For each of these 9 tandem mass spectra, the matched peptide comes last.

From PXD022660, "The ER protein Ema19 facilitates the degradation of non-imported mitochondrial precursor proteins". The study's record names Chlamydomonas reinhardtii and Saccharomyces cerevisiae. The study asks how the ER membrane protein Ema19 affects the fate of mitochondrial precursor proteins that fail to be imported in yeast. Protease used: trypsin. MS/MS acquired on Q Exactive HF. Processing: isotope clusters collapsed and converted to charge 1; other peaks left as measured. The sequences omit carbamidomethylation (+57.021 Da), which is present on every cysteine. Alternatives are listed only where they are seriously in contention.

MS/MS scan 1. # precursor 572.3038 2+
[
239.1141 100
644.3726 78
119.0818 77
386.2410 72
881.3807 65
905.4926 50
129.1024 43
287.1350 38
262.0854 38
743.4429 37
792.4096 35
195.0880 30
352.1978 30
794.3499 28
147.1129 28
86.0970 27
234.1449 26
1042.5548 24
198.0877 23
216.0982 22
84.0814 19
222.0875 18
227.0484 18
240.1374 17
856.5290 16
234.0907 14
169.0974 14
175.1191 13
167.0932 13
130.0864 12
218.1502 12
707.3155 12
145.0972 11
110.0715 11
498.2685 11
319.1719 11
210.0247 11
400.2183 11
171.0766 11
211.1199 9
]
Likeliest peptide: THLTESQISK, secure, 99%
Interpreted peaks:
[
239.1141 100 <b2>
644.3726 78 <?>
119.0818 77 <?>
386.2410 72 <?>
881.3807 65 <?>
905.4926 50 <y8>
129.1024 43 <y1-H2O>
287.1350 38 <?>
262.0854 38 <?>
743.4429 37 <?>
792.4096 35 <y7>
195.0880 30 <?>
352.1978 30 <b3>
794.3499 28 <?>
147.1129 28 <y1>
86.0970 27 <immonium L/I>
234.1449 26 <y2>
1042.5548 24 <y9>
198.0877 23 <?>
216.0982 22 <?>
84.0814 19 <immonium K-NH3>
222.0875 18 <?>
227.0484 18 <?>
240.1374 17 <?>
856.5290 16 <?>
234.0907 14 <?>
169.0974 14 <?>
175.1191 13 <?>
167.0932 13 <?>
130.0864 12 <y1-NH3>
218.1502 12 <?>
707.3155 12 <?>
145.0972 11 <?>
110.0715 11 <immonium H>
498.2685 11 <?>
319.1719 11 <?>
210.0247 11 <?>
400.2183 11 <?>
171.0766 11 <?>
211.1199 9 <a2>
]

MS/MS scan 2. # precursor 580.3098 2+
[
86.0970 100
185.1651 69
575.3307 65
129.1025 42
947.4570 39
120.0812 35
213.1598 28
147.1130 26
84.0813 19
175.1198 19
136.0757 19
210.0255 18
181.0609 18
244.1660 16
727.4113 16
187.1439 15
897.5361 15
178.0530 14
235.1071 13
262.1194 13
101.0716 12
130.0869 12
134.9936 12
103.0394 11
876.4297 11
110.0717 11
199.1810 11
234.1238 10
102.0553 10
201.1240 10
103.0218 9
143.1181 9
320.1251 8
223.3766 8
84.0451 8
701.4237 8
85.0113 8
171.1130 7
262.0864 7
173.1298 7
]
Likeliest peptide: IVAGEDPFVGR, probable, 90%
Interpreted peaks:
[
86.0970 100 <immonium L/I>
185.1651 69 <a2>
575.3307 65 <y5>
129.1025 42 <?>
947.4570 39 <y9>
120.0812 35 <immonium F>
213.1598 28 <b2>
147.1130 26 <?>
84.0813 19 <?>
175.1198 19 <y1>
136.0757 19 <?>
210.0255 18 <?>
181.0609 18 <?>
244.1660 16 <?>
727.4113 16 <?>
187.1439 15 <?>
897.5361 15 <?>
178.0530 14 <?>
235.1071 13 <?>
262.1194 13 <?>
101.0716 12 <?>
130.0869 12 <?>
134.9936 12 <?>
103.0394 11 <?>
876.4297 11 <y8>
110.0717 11 <?>
199.1810 11 <?>
234.1238 10 <?>
102.0553 10 <immonium E>
201.1240 10 <?>
103.0218 9 <?>
143.1181 9 <int(VA-CO)>
320.1251 8 <?>
223.3766 8 <?>
84.0451 8 <immonium E-H2O>
701.4237 8 <?>
85.0113 8 <?>
171.1130 7 <int(VA)>
262.0864 7 <?>
173.1298 7 <?>
]

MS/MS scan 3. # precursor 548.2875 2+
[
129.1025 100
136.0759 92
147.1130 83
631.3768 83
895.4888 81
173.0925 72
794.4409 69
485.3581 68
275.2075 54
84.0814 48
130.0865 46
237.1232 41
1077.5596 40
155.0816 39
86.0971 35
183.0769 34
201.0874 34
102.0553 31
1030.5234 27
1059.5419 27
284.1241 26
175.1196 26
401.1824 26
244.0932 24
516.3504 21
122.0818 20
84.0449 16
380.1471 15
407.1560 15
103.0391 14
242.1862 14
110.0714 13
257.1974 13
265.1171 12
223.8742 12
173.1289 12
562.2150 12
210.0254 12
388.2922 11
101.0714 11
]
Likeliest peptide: EATYDQIKK, secure, 99%
Interpreted peaks:
[
129.1025 100 <y1-H2O>
136.0759 92 <immonium Y>
147.1130 83 <y1>
631.3768 83 <y5>
895.4888 81 <y7>
173.0925 72 <a2>
794.4409 69 <y6>
485.3581 68 <?>
275.2075 54 <y2>
84.0814 48 <immonium K-NH3>
130.0865 46 <y1-NH3>
237.1232 41 <int(TY-CO)>
1077.5596 40 <?>
155.0816 39 <?>
86.0971 35 <immonium L/I>
183.0769 34 <b2-H2O>
201.0874 34 <b2>
102.0553 31 <a1>
1030.5234 27 <?>
1059.5419 27 <?>
284.1241 26 <b3-H2O>
175.1196 26 <?>
401.1824 26 <?>
244.0932 24 <int(DQ)>
516.3504 21 <y4>
122.0818 20 <?>
84.0449 16 <immonium E-H2O>
380.1471 15 <int(TYD)>
407.1560 15 <int(YDQ)>
103.0391 14 <?>
242.1862 14 <int(IK)>
110.0714 13 <?>
257.1974 13 <y2-H2O>
265.1171 12 <int(TY)>
223.8742 12 <?>
173.1289 12 <?>
562.2150 12 <b5-H2O>
210.0254 12 <?>
388.2922 11 <y3>
101.0714 11 <immonium Q>
]

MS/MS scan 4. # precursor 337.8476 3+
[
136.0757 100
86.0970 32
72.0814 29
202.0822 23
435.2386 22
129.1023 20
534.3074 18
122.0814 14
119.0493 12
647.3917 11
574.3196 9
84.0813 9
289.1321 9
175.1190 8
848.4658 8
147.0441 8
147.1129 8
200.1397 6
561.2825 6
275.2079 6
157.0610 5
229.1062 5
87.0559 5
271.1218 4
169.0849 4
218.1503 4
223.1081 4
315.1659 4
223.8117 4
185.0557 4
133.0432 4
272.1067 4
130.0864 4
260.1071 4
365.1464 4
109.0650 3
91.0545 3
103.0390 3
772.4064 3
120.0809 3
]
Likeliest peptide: YSNLVCKK, secure, 99%
Interpreted peaks:
[
136.0757 100 <immonium Y>
86.0970 32 <immonium L/I>
72.0814 29 <immonium V>
202.0822 23 <int(SN)>
435.2386 22 <y3>
129.1023 20 <y1-H2O>
534.3074 18 <y4>
122.0814 14 <?>
119.0493 12 <?>
647.3917 11 <y5>
574.3196 9 <?>
84.0813 9 <immonium K-NH3>
289.1321 9 <int(CK)>
175.1190 8 <?>
848.4658 8 <y7>
147.0441 8 <?>
147.1129 8 <y1>
200.1397 6 <?>
561.2825 6 <?>
275.2079 6 <y2>
157.0610 5 <?>
229.1062 5 <?>
87.0559 5 <immonium N>
271.1218 4 <?>
169.0849 4 <?>
218.1503 4 <?>
223.1081 4 <a2>
315.1659 4 <int(SNL)>
223.8117 4 <?>
185.0557 4 <?>
133.0432 4 <immonium C(cam)>
272.1067 4 <?>
130.0864 4 <y1-NH3>
260.1071 4 <int(VC)>
365.1464 4 <b3>
109.0650 3 <?>
91.0545 3 <?>
103.0390 3 <?>
772.4064 3 <?>
120.0809 3 <?>
]

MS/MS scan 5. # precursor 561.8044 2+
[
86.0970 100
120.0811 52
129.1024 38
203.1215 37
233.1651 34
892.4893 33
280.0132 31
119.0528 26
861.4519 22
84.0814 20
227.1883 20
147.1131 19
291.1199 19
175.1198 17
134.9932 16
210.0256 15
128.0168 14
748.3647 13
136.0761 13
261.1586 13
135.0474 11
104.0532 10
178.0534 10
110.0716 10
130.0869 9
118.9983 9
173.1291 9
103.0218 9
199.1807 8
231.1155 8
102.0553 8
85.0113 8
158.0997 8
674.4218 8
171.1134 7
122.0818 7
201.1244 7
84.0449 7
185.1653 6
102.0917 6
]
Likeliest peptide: MVSMATLITR, probable, 90%
Interpreted peaks:
[
86.0970 100 <immonium L/I>
120.0811 52 <?>
129.1024 38 <?>
203.1215 37 <a2>
233.1651 34 <?>
892.4893 33 <y8>
280.0132 31 <?>
119.0528 26 <?>
861.4519 22 <?>
84.0814 20 <?>
227.1883 20 <?>
147.1131 19 <?>
291.1199 19 <?>
175.1198 17 <y1>
134.9932 16 <?>
210.0256 15 <?>
128.0168 14 <?>
748.3647 13 <?>
136.0761 13 <?>
261.1586 13 <?>
135.0474 11 <?>
104.0532 10 <immonium M>
178.0534 10 <?>
110.0716 10 <?>
130.0869 9 <?>
118.9983 9 <?>
173.1291 9 <?>
103.0218 9 <?>
199.1807 8 <?>
231.1155 8 <b2>
102.0553 8 <?>
85.0113 8 <?>
158.0997 8 <?>
674.4218 8 <y6>
171.1134 7 <?>
122.0818 7 <?>
201.1244 7 <?>
84.0449 7 <?>
185.1653 6 <?>
102.0917 6 <?>
]

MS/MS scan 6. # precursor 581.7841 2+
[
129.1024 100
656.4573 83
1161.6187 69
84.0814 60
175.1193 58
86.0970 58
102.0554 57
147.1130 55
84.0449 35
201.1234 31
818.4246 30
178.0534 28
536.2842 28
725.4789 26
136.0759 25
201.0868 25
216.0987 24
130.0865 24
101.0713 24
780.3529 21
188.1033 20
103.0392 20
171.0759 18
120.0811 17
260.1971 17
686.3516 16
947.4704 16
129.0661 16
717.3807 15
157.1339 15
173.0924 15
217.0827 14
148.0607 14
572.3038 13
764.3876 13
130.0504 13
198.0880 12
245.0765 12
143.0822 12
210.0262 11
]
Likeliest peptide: NTETGEDVAVK, probable, 90%
Interpreted peaks:
[
129.1024 100 <y1-H2O>
656.4573 83 <?>
1161.6187 69 <?>
84.0814 60 <immonium K-NH3>
175.1193 58 <?>
86.0970 58 <?>
102.0554 57 <immonium E>
147.1130 55 <y1>
84.0449 35 <immonium E-H2O>
201.1234 31 <?>
818.4246 30 <y8>
178.0534 28 <?>
536.2842 28 <?>
725.4789 26 <?>
136.0759 25 <?>
201.0868 25 <?>
216.0987 24 <b2>
130.0865 24 <y1-NH3>
101.0713 24 <?>
780.3529 21 <?>
188.1033 20 <a2>
103.0392 20 <?>
171.0759 18 <?>
120.0811 17 <?>
260.1971 17 <?>
686.3516 16 <?>
947.4704 16 <y9>
129.0661 16 <?>
717.3807 15 <y7>
157.1339 15 <?>
173.0924 15 <?>
217.0827 14 <?>
148.0607 14 <?>
572.3038 13 <?>
764.3876 13 <?>
130.0504 13 <?>
198.0880 12 <b2-H2O>
245.0765 12 <?>
143.0822 12 <?>
210.0262 11 <?>
]

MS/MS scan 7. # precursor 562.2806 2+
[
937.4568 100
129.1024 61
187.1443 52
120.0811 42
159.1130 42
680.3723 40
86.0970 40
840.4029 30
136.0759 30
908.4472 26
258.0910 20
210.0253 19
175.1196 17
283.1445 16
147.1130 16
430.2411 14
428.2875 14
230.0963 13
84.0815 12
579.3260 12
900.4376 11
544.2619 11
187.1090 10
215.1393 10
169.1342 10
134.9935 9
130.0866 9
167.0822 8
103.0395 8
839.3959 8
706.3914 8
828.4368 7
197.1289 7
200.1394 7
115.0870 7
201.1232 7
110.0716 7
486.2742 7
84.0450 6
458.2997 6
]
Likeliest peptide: SVPCTGFLSR, secure, 99%
Interpreted peaks:
[
937.4568 100 <y8>
129.1024 61 <?>
187.1443 52 <?>
120.0811 42 <immonium F>
159.1130 42 <a2>
680.3723 40 <y6>
86.0970 40 <immonium L/I>
840.4029 30 <y7>
136.0759 30 <?>
908.4472 26 <?>
258.0910 20 <int(PC)>
210.0253 19 <?>
175.1196 17 <y1>
283.1445 16 <?>
147.1130 16 <?>
430.2411 14 <?>
428.2875 14 <?>
230.0963 13 <int(PC-CO)>
84.0815 12 <?>
579.3260 12 <y5>
900.4376 11 <?>
544.2619 11 <?>
187.1090 10 <b2>
215.1393 10 <?>
169.1342 10 <int(VP-CO)>
134.9935 9 <?>
130.0866 9 <?>
167.0822 8 <?>
103.0395 8 <?>
839.3959 8 <?>
706.3914 8 <?>
828.4368 7 <?>
197.1289 7 <int(VP)>
200.1394 7 <?>
115.0870 7 <?>
201.1232 7 <int(LS)>
110.0716 7 <?>
486.2742 7 <?>
84.0450 6 <?>
458.2997 6 <?>
]

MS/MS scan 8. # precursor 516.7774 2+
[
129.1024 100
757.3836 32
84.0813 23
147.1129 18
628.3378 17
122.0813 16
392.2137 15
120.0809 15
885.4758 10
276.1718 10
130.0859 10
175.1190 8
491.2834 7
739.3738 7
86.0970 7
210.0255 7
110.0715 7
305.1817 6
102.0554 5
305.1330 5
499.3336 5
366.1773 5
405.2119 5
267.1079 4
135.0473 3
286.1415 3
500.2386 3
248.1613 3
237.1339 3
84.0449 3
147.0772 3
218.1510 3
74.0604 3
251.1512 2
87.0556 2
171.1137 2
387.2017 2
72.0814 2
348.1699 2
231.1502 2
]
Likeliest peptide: FKEHVSGTK, secure, 99%
Interpreted peaks:
[
129.1024 100 <y1-H2O>
757.3836 32 <y7>
84.0813 23 <immonium K-NH3>
147.1129 18 <y1>
628.3378 17 <y6>
122.0813 16 <?>
392.2137 15 <y4>
120.0809 15 <immonium F>
885.4758 10 <y8>
276.1718 10 <b2>
130.0859 10 <y1-NH3>
175.1190 8 <?>
491.2834 7 <y5>
739.3738 7 <y7-H2O>
86.0970 7 <?>
210.0255 7 <?>
110.0715 7 <immonium H>
305.1817 6 <y3>
102.0554 5 <immonium E>
305.1330 5 <?>
499.3336 5 <?>
366.1773 5 <int(EHV)>
405.2119 5 <b3>
267.1079 4 <int(EH)>
135.0473 3 <?>
286.1415 3 <?>
500.2386 3 <?>
248.1613 3 <y2>
237.1339 3 <int(HV)>
84.0449 3 <immonium E-H2O>
147.0772 3 <?>
218.1510 3 <?>
74.0604 3 <immonium T>
251.1512 2 <?>
87.0556 2 <?>
171.1137 2 <?>
387.2017 2 <b3-H2O>
72.0814 2 <immonium V>
348.1699 2 <?>
231.1502 2 <?>
]

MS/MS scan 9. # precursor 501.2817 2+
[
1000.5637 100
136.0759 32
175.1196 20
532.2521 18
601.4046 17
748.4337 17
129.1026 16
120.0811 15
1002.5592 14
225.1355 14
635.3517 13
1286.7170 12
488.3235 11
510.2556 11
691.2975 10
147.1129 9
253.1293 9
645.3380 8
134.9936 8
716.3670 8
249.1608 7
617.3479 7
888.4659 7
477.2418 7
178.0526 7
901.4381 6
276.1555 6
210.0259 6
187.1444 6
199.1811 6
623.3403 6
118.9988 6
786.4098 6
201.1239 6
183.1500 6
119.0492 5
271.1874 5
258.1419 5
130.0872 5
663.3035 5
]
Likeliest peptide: LGVDLDLEK, probable, 90%
Interpreted peaks:
[
1000.5637 100 <?>
136.0759 32 <?>
175.1196 20 <?>
532.2521 18 <?>
601.4046 17 <?>
748.4337 17 <?>
129.1026 16 <y1-H2O>
120.0811 15 <?>
1002.5592 14 <?>
225.1355 14 <?>
635.3517 13 <?>
1286.7170 12 <?>
488.3235 11 <?>
510.2556 11 <?>
691.2975 10 <?>
147.1129 9 <y1>
253.1293 9 <?>
645.3380 8 <?>
134.9936 8 <?>
716.3670 8 <?>
249.1608 7 <?>
617.3479 7 <y5>
888.4659 7 <y8>
477.2418 7 <?>
178.0526 7 <?>
901.4381 6 <?>
276.1555 6 <y2>
210.0259 6 <?>
187.1444 6 <?>
199.1811 6 <?>
623.3403 6 <?>
118.9988 6 <?>
786.4098 6 <?>
201.1239 6 <?>
183.1500 6 <?>
119.0492 5 <?>
271.1874 5 <?>
258.1419 5 <y2-H2O>
130.0872 5 <y1-NH3>
663.3035 5 <?>
]